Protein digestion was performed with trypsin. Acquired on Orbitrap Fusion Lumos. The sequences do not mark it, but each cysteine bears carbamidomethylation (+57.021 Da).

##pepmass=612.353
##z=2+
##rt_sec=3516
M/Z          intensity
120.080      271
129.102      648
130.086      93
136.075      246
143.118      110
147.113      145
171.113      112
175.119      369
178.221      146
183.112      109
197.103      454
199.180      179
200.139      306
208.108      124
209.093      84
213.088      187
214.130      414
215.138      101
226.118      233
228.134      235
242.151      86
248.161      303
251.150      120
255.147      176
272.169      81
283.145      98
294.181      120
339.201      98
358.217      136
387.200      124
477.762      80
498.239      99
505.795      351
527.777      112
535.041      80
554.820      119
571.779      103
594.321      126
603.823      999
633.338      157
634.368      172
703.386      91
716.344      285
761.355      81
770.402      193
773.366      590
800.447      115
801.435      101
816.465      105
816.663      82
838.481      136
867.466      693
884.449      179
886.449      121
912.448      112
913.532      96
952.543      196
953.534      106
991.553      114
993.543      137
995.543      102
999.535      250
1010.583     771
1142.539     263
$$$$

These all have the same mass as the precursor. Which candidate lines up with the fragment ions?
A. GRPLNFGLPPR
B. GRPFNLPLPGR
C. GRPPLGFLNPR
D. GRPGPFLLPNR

C. Ion matches (b and y): 8 for A, 5 for B, 10 for C and 6 for D.

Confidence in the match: very strong
Identified fragments: 120.080 F immonium; 175.119 y1+; 197.103 b2-NH3+; 214.130 b2+; 255.147 y2-NH3+; 272.169 y2+; 505.795 y9++; 703.386 y6+; 816.465 y7+; 838.481 b8+; 913.532 y8+; 952.543 b9+; 993.543 y9-NH3+; 1010.583 y9+